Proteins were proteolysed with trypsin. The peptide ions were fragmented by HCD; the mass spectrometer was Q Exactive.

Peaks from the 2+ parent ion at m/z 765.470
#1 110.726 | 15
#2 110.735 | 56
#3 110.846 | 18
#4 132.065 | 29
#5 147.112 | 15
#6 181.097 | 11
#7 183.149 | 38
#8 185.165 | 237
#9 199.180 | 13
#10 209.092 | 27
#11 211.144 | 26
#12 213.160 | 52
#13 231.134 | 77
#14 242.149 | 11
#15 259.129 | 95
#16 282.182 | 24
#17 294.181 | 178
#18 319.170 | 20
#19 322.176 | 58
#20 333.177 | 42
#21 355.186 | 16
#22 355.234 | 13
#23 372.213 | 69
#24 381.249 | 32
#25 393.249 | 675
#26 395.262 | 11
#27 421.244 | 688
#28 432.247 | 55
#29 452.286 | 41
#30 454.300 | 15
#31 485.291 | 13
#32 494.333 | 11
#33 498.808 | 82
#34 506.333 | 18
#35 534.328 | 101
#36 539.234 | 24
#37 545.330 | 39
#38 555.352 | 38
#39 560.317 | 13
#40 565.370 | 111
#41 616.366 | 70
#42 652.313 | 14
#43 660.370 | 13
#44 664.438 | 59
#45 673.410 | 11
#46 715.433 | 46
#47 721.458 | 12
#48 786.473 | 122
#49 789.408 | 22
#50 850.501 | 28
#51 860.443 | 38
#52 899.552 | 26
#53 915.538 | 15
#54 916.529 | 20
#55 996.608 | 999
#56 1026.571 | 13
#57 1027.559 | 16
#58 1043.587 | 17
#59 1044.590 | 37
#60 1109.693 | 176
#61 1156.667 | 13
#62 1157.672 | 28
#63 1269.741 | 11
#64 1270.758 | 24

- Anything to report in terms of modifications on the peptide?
  Yes, specifically cyclisation to pyroglutamate on the N-terminus.

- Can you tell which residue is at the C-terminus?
  Lysine, K.

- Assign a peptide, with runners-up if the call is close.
  - [Gln->pyro-Glu]-QPLVLPIAVALVGEK [high, 99%]

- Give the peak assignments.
  y10	996.608
b4	421.244
a4	393.249
LV-CO internal	185.165
a3	294.181
y11	1109.693
y8	786.473
PIAVAL internal	565.370
b5	534.328
y2-NH3	259.129
y10 2+	498.808
y6	616.366
b3	322.176
y4	432.247
LV internal	213.160
y7	715.433
y3	333.177
PIAVA internal	452.286
y5	545.330
PL-CO internal	183.149
y11 2+	555.352
PIAV internal	381.249
b2	209.092
PL internal	211.144
y9	899.552
PIA internal	282.182
a5	506.333
y1	147.112
IAVA internal	355.234
AVA internal	242.149
LPIA internal	395.262
a2	181.097

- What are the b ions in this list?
  b2, b3, b4 and b5.

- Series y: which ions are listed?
  y1, y3, y4, y5, y6, y7, y8, y9, y10 and y11.

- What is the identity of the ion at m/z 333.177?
  Peak at m/z 333.177, assigned y3: the last 3 residues (GEK), charge 1+.